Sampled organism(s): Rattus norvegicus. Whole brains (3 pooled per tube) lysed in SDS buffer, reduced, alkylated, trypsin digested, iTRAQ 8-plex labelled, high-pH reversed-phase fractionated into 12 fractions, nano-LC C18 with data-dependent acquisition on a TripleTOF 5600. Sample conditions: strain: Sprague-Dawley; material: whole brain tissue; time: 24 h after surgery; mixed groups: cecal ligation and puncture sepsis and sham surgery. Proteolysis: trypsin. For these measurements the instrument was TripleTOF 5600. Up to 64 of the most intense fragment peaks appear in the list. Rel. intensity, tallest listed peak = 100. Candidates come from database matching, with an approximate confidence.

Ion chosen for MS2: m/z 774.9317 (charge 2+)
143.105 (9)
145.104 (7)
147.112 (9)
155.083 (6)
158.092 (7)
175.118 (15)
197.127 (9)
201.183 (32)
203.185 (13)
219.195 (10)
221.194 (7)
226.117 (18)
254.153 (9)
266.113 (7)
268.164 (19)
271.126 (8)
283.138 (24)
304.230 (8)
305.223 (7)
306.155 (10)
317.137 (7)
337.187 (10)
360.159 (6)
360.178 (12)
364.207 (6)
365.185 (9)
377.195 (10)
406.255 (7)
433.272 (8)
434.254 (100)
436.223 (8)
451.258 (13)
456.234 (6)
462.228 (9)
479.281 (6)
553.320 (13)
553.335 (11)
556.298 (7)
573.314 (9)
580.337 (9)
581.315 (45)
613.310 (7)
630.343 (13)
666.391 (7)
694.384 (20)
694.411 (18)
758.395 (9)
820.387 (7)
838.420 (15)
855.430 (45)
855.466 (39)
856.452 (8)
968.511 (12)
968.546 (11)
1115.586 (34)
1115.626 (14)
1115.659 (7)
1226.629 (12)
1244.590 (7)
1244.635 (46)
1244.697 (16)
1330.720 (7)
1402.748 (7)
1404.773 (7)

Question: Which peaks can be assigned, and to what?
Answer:
- internal GP, 155.083
- y1-NH3, 158.092
- y1, 175.118
- internal PV, 197.127
- internal PQ, 226.117
- internal PVA, 268.164
- internal PQG, 283.138
- y2, 306.155
- y3, 377.195
- a1, 406.255
- b1, 434.254
- a2, 553.335
- y5-NH3, 556.298
- y5, 573.314
- b2, 581.315
- y6-NH3, 613.310
- y6, 630.343
- b3, 694.411
- y7, 758.395
- y8-NH3, 838.420
- y8, 855.466
- y9, 968.546
- y10, 1115.586

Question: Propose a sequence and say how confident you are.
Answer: [iTRAQ8plex]-EFLPQGPVAMR
Certainty: 99%

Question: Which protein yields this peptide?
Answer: Methylglutaconyl-CoA hydratase, mitochondrial (Auh, F1LU71), residues 253 to 263.

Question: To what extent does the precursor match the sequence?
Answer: Expected m/z 774.9291; deviation +3.3 ppm.

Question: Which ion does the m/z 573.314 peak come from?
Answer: m/z 573.314 is labelled y5, which refers to the last 5 residues (PVAMR), charge 1+.